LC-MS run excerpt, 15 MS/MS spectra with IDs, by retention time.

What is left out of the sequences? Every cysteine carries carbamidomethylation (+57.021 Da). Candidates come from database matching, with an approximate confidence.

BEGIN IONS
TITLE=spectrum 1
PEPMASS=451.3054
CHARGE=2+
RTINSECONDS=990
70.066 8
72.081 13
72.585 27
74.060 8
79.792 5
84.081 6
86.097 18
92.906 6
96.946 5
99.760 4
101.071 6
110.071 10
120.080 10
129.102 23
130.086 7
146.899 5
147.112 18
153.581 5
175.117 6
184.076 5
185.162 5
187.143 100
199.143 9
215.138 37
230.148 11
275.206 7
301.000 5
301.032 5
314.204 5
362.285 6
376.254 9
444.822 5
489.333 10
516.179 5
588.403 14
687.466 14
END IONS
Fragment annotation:
y_1 147.112
y_2 275.206
y_3 376.254
y_4 489.333
y_5 588.403
y_6 687.466
b_2 215.138
b_3 314.204
y_1-H2O 129.102
y_1-NH3 130.086
a_1 74.060
a_2 187.143
VV internal 199.143
TK internal 230.148
immonium V 72.081
immonium K-NH3 84.081
immonium L/I 86.097
ID: TLVVLTKK
Confidence: high, 99%

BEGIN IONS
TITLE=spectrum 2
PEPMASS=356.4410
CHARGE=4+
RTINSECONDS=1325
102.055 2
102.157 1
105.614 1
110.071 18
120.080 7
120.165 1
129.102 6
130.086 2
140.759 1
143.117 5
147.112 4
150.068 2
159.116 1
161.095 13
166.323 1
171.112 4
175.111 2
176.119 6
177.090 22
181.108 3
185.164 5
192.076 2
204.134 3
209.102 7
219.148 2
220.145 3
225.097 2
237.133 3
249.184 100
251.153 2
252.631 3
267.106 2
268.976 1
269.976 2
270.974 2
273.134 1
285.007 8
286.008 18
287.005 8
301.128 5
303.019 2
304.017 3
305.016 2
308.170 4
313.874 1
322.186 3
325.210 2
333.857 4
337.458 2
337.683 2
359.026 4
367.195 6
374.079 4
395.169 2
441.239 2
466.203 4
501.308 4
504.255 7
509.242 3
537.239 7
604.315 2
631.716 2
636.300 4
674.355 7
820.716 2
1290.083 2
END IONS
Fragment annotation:
y_1 147.112
y_2 204.134
y_3 367.195
y_4 504.255
y_4^2 252.631
y_6 674.355
y_6^2 337.683
b_3 322.186
y_1-H2O 129.102
y_1-NH3 130.086
immonium E 102.055
immonium H 110.071
ID: LAHEGAAVAVHYGK
Confidence: fairly high, 90%

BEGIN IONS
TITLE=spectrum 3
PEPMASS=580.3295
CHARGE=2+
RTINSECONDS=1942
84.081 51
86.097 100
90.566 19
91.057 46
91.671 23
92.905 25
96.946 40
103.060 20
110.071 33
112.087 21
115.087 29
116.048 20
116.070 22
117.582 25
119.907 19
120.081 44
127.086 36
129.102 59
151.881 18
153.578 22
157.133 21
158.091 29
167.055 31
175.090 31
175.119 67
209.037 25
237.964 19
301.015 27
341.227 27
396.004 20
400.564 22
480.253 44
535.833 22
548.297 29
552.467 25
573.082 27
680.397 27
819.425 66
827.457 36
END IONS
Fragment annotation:
y_1 175.119
y_4 480.253
y_7 819.425
b_3 341.227
b_6 680.397
b_7 827.457
y_1-NH3 158.091
a_2 157.133
immonium L/I 86.097
immonium R-NH3 112.087
immonium F 120.081
ID: LARPIEFASR
Confidence: fairly high, 90%

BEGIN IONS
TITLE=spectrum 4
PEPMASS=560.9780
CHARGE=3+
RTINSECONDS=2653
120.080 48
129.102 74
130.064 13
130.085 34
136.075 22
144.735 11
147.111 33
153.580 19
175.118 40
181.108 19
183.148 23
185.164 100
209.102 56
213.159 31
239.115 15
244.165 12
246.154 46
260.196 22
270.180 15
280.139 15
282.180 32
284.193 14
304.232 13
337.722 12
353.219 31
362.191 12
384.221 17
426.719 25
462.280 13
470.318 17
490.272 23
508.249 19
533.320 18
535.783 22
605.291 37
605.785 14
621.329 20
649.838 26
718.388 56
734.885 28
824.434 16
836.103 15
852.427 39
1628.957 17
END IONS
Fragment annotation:
y_1 147.111
y_2 260.196
y_9^2 535.783
y_11^2 649.838
y_13^2 734.885
b_2 213.159
b_3 270.180
y_1-H2O 129.102
y_1-NH3 130.085
a_2 185.164
LGL internal 284.193
ID: VLGLLDGTHRTEEIK
Confidence: fairly high, 90%
Another precursor seems to contribute: IRHTASGELPLFDAR, charge 3, m/z 561.63; its peaks: y_1 175.118, y_2 246.154, y_4 508.249, y_5 621.329, y_6 718.388, b_8 852.427

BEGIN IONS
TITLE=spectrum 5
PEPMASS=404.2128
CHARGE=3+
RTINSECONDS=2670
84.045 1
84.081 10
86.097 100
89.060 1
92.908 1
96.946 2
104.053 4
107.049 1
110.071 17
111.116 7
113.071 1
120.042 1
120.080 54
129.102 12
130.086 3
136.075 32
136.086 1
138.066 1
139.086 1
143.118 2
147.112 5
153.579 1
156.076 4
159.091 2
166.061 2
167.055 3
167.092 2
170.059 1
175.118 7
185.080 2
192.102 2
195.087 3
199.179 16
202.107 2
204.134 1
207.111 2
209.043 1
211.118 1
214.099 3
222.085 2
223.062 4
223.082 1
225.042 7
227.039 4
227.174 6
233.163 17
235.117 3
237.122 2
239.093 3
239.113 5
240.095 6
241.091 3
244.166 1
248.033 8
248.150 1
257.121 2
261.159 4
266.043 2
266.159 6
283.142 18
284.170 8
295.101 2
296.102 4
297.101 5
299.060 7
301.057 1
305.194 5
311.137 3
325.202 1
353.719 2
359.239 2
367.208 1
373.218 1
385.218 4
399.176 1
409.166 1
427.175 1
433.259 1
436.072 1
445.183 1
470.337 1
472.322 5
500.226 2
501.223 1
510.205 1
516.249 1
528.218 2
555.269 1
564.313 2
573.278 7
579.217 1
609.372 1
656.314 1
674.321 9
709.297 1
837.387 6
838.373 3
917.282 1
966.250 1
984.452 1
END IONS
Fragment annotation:
y_1 147.112
y_2 284.170
y_3 385.218
y_5 573.278
y_6 674.321
y_7 837.387
y_8 984.452
b_2 227.174
y_1-H2O 129.102
y_1-NH3 130.086
y_2-H2O 266.159
y_3-H2O 367.208
y_5-H2O 555.269
y_6-H2O 656.314
a_2 199.179
TH-CO internal 211.118
LF-CO internal 233.163
TH internal 239.113
LF internal 261.159
FY-CO internal 283.142
FY internal 311.137
GMTH internal 427.175
immonium K-NH3 84.081
immonium L/I 86.097
immonium M 104.053
immonium H 110.071
immonium F 120.080
immonium Y 136.075
ID: ILFYTGMTHK
Confidence: high, 99%

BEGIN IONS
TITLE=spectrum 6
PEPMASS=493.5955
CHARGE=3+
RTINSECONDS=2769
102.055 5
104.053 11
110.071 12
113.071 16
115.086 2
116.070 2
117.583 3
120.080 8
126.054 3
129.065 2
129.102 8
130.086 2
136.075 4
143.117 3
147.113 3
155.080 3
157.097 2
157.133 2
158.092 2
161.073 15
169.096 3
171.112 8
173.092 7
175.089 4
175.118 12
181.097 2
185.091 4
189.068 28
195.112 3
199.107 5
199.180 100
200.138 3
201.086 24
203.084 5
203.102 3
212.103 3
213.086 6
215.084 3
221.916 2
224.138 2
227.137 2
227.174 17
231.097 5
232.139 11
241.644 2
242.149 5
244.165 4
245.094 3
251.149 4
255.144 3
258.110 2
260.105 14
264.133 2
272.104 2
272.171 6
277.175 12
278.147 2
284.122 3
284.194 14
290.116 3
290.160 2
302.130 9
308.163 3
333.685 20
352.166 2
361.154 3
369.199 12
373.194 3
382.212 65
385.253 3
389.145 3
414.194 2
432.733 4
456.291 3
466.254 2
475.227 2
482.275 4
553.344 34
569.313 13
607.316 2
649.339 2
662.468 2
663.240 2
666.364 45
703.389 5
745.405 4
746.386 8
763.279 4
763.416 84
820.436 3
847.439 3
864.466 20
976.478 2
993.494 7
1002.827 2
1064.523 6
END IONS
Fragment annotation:
y_1 175.118
y_2 232.139
y_3 369.199
y_4 482.275
y_4^2 241.644
y_5 569.313
y_6 666.364
y_6^2 333.685
y_7 763.416
y_7^2 382.212
y_8 864.466
y_8^2 432.733
y_9 993.494
b_2 227.174
b_3 284.194
y_1-NH3 158.092
y_3-NH3 352.166
y_6-NH3 649.339
y_7-H2O 745.405
y_7-NH3 746.386
y_8-NH3 847.439
y_9-NH3 976.478
a_2 199.180
IG-CO internal 143.117
PS-CO internal 157.097
GM-CO internal 161.073
IG internal 171.112
AE-CO internal 173.092
MA-CO internal 175.089
TP-H2O internal 181.097
PS internal 185.091
GM internal 189.068
PP internal 195.112
TP internal 199.107
AE internal 201.086
MA internal 203.084
ET-CO internal 203.102
ET-H2O internal 213.086
ET internal 231.097
LH internal 251.149
GMA internal 260.105
AET-H2O internal 284.122
AET internal 302.130
GMAE internal 389.145
immonium E 102.055
immonium M 104.053
immonium H 110.071
ID: LIGMAETPPSLHGR
Confidence: high, 99%

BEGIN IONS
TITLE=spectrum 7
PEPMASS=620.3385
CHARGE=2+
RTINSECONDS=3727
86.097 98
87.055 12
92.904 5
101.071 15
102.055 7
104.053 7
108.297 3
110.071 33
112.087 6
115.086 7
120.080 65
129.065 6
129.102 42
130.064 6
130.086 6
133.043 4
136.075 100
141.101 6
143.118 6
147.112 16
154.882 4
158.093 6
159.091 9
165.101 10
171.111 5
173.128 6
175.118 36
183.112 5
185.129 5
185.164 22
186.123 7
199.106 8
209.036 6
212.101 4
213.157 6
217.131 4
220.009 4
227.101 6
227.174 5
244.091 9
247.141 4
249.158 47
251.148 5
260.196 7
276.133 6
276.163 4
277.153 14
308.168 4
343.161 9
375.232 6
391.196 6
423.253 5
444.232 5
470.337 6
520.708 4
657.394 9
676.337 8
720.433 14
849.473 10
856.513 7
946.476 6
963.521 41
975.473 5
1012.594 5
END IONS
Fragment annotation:
y_1 175.118
y_2 276.163
y_3 375.232
y_6 720.433
y_7 849.473
y_8 963.521
b_2 277.153
b_3 391.196
y_1-NH3 158.093
a_2 249.158
NE internal 244.091
VF internal 247.141
NEV internal 343.161
immonium L/I 86.097
immonium N 87.055
immonium E 102.055
immonium R-NH3 112.087
immonium F 120.080
immonium Y 136.075
ID: YLNEVFVVTR
Confidence: high, 99%

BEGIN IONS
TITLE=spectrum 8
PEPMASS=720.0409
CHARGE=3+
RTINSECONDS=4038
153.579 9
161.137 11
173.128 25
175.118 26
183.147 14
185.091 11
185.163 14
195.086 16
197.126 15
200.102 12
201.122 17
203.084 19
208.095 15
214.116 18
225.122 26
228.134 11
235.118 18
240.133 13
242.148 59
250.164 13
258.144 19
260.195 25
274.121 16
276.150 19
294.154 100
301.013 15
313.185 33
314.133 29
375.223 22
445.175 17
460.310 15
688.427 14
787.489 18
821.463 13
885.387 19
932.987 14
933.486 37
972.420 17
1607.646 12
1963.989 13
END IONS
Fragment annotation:
y_2 260.195
y_4 460.310
y_6 688.427
y_7 787.489
y_17^2 932.987
b_3 294.154
b_8 885.387
b_9 972.420
PSE internal 314.133
PSEM internal 445.175
ID: VGHPSEMFSVGDKVEVTVLK
Confidence: fairly high, 90%

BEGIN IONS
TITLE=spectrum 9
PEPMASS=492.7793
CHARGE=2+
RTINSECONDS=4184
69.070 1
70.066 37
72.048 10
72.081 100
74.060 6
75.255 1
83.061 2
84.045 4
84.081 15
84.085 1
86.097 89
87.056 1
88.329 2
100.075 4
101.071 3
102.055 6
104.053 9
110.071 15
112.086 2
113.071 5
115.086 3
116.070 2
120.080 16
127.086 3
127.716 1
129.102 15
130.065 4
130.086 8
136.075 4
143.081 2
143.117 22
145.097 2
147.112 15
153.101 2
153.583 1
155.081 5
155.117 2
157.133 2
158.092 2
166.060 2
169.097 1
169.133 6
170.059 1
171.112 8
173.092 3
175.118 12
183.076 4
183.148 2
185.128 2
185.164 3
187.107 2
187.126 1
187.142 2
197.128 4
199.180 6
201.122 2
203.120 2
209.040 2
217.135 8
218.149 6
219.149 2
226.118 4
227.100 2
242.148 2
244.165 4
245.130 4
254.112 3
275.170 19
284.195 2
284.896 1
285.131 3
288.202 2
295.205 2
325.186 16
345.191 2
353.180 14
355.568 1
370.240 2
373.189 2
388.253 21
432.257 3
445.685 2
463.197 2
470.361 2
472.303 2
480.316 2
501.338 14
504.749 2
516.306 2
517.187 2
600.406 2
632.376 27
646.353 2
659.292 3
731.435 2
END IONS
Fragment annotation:
y_1 147.112
y_2 218.149
y_3 275.170
y_4 388.253
y_5 501.338
y_6 632.376
b_2 183.076
b_3 254.112
b_4 353.180
y_1-H2O 129.102
y_1-NH3 130.086
y_2-NH3 201.122
y_4-H2O 370.240
a_1 84.045
a_2 155.081
a_3 226.118
a_4 325.186
AA-CO internal 115.086
AA internal 143.081
AV-CO internal 143.117
AV internal 171.112
MI-CO internal 217.135
AAV internal 242.148
MI internal 245.130
ILG internal 284.195
AAVM internal 373.189
immonium V 72.081
immonium K-NH3 84.081
immonium L/I 86.097
immonium Q 101.071
immonium M 104.053
ID: (-17.03)-QAAVMILGAK
Confidence: high, 99%

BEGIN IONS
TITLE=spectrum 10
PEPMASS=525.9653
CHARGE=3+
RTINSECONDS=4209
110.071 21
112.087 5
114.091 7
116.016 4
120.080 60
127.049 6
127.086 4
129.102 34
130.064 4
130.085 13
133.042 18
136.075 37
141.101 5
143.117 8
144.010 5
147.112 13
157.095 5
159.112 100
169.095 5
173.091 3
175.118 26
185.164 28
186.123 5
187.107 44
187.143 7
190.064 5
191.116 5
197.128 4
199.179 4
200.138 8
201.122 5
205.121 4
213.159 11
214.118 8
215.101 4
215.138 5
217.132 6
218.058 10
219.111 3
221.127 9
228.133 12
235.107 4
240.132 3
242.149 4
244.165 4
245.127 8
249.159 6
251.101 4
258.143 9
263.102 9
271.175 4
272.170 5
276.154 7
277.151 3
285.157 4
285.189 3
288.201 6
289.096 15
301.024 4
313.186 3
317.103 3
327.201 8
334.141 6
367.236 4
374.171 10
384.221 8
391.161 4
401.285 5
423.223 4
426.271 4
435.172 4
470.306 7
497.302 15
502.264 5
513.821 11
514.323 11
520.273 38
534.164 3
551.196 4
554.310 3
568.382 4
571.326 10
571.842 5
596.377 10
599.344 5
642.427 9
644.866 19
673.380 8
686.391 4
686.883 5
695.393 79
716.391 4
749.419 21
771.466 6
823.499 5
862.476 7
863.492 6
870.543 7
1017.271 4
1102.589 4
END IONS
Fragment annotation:
y_1 175.118
y_2 288.201
y_3 401.285
y_6 642.427
y_7 771.466
y_8 870.543
y_9^2 513.821
y_11^2 644.866
y_12^2 695.393
b_2 187.107
y_2-NH3 271.175
y_12-H2O^2 686.391
y_12-NH3^2 686.883
b_2-H2O 169.095
a_2 159.112
AGL internal 242.149
immonium R-NH3 112.087
immonium F 120.080
y_9^2 13C 514.323
ID: SVTFDRVEAGLLIR
Confidence: high, 99%

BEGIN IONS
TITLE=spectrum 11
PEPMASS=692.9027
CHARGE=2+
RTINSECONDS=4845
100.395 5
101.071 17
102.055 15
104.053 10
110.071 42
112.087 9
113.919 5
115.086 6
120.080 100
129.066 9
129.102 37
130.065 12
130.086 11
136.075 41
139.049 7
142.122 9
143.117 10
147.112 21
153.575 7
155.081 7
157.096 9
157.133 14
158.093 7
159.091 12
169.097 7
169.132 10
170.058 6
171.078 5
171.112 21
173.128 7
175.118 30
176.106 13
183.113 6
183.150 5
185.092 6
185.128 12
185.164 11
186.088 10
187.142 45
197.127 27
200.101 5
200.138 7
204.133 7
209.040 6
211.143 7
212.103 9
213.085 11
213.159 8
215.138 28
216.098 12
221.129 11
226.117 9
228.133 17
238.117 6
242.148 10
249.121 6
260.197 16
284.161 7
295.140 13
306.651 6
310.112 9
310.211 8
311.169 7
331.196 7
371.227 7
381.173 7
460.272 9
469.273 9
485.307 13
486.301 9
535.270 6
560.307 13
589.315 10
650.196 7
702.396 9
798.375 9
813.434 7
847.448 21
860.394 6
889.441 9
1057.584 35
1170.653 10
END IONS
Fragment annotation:
y_1 147.112
y_2 260.197
y_4 460.272
y_5 589.315
y_6 702.396
y_10 1057.584
y_11 1170.653
b_2 215.138
y_1-H2O 129.102
y_1-NH3 130.086
y_3-H2O 371.227
y_7-NH3 813.434
b_2-H2O 197.127
b_3-H2O 310.211
a_2 187.142
IGG internal 228.133
immonium Q 101.071
immonium E 102.055
ID: ITIGGLQLEAELK
Confidence: high, 99%

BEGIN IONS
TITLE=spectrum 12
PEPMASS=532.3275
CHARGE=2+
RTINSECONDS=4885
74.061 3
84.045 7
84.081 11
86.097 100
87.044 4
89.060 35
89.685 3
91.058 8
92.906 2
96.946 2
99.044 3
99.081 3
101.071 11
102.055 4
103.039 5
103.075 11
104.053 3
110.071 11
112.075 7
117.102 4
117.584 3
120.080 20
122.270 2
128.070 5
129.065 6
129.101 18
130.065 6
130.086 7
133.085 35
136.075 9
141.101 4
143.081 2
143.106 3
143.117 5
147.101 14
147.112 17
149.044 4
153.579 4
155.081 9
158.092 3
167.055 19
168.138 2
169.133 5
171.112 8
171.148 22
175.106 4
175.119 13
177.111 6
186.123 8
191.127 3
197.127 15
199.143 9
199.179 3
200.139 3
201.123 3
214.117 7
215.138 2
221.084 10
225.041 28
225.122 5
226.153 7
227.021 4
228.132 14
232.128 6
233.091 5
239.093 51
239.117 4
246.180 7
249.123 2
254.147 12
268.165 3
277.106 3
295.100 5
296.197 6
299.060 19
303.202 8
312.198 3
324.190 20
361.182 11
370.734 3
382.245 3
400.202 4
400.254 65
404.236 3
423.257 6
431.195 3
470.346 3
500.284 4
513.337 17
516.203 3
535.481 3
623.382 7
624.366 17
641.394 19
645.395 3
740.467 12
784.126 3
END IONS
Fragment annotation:
y_1 147.112
y_2 246.180
y_3 303.202
y_4 400.254
y_5 513.337
y_6 641.394
y_7 740.467
y_7^2 370.734
b_2 225.122
b_3 324.190
b_4 423.257
y_1-H2O 129.101
y_1-NH3 130.086
y_4-H2O 382.245
y_6-NH3 624.366
a_1 84.045
a_2 197.127
a_3 296.197
PGV internal 254.147
LPG internal 268.165
immonium K-NH3 84.081
immonium L/I 86.097
immonium Q 101.071
ID: (-17.03)-QIVVQLPGVK
Confidence: high, 99%

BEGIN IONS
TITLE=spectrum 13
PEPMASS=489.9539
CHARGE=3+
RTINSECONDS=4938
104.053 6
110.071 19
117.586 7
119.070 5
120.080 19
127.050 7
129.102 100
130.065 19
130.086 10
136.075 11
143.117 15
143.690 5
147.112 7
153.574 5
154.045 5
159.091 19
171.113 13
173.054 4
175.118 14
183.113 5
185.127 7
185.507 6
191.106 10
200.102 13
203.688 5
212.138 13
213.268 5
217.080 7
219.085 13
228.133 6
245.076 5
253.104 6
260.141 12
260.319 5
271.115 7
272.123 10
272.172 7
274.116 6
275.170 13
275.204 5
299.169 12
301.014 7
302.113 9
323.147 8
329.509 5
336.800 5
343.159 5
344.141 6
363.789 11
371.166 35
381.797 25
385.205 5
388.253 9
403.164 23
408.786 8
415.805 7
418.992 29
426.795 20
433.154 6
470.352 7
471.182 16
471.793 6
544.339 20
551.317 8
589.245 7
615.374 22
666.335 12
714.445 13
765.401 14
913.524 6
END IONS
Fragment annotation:
y_1 147.112
y_3 275.170
y_4 388.253
y_6 544.339
y_7 615.374
y_8 714.445
b_2 173.054
b_3 272.123
b_4 385.205
y_1-H2O 129.102
y_1-NH3 130.086
ID: GDVLAVAQVAGVLGAK
Confidence: fairly high, 90%

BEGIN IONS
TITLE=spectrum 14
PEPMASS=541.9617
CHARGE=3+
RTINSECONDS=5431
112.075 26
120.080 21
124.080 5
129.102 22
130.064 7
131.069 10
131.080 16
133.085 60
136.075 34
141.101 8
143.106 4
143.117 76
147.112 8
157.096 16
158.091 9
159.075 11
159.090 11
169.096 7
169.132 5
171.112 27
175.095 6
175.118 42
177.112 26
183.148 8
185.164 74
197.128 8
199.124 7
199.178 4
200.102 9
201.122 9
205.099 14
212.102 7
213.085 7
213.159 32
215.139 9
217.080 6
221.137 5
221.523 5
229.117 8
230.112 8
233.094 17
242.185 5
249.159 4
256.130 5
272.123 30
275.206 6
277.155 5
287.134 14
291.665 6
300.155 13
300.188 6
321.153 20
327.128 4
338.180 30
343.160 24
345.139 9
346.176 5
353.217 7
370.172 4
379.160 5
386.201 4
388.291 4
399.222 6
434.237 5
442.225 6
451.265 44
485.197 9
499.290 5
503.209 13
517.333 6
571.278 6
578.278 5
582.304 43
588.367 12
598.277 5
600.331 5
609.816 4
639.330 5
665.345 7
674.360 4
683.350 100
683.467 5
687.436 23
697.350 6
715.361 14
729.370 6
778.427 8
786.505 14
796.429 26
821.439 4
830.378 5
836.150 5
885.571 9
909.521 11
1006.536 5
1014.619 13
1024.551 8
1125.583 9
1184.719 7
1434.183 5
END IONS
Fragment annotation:
y_1 175.118
y_2 338.180
y_3 451.265
y_4 582.304
y_5 683.350
y_6 796.429
y_7 909.521
y_8 1024.551
y_9 1125.583
b_2 213.159
b_3 300.188
b_5 499.290
b_6 600.331
b_7 715.361
y_1-NH3 158.091
y_2-NH3 321.153
y_3-NH3 434.237
y_5-H2O 665.345
y_6-H2O 778.427
y_8-H2O 1006.536
b_4-H2O 353.217
b_7-H2O 697.350
a_2 185.164
SAQ internal 287.134
QTD-H2O internal 327.128
QTD internal 345.139
LTM internal 346.176
VSAQ internal 386.201
immonium Y 136.075
ID: LVSAQTDLLTMIYR
Confidence: high, 99%

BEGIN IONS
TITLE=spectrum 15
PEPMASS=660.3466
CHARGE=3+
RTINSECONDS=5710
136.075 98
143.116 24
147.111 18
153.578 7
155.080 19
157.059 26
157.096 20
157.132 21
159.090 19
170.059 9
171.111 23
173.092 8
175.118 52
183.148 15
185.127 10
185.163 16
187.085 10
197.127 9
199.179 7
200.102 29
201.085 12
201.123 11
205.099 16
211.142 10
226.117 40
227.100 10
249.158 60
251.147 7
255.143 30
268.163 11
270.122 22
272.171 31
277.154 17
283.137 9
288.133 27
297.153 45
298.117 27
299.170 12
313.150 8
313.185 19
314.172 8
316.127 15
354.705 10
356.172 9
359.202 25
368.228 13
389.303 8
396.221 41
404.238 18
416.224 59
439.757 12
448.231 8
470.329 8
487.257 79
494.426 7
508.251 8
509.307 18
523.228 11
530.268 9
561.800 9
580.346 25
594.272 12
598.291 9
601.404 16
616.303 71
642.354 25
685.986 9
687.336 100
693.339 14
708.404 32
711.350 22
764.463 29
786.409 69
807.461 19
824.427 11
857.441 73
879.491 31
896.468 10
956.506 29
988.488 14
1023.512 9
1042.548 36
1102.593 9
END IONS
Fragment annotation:
y_1 175.118
y_2 272.171
y_3 359.202
y_4 416.224
y_5 487.257
y_6 616.303
y_7 687.336
y_8 786.409
y_9 857.441
y_10 956.506
b_2 316.127
b_6 711.350
b_7 824.427
b_9 1023.512
y_2-NH3 255.143
y_4-NH3^2 200.102
y_6-H2O 598.291
b_2-H2O 298.117
b_4-H2O 523.228
b_5-H2O 594.272
b_6-H2O 693.339
a_2 288.133
AV-CO internal 143.116
LA-CO internal 157.132
AV internal 171.111
AE-CO internal 173.092
LA internal 185.127
AE internal 201.085
PQ internal 226.117
PQA internal 297.153
QAV internal 299.170
AGSP internal 313.150
LAQ internal 313.185
PQAV internal 396.221
PQAVL internal 509.307
PQAVLA internal 580.346
immonium W 159.090
ID: EWPQAVLAQVAVAEAGSPR
Confidence: high, 99%

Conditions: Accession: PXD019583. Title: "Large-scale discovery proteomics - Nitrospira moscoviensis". The sample material stems from Nitrospira moscoviensis. Sample conditions: run type: fraction series; strain: M-1; genome: NZ_CP011801.1; material: cells; medium: NOB mineral salts medium with nitrite; setting: membrane bioreactor, steady state; extract: soluble protein fraction, high pH reversed-phase fractionated; fraction: high pH fraction 6. Enzyme used for proteolysis: trypsin. The mass spectrometer was Q Exactive.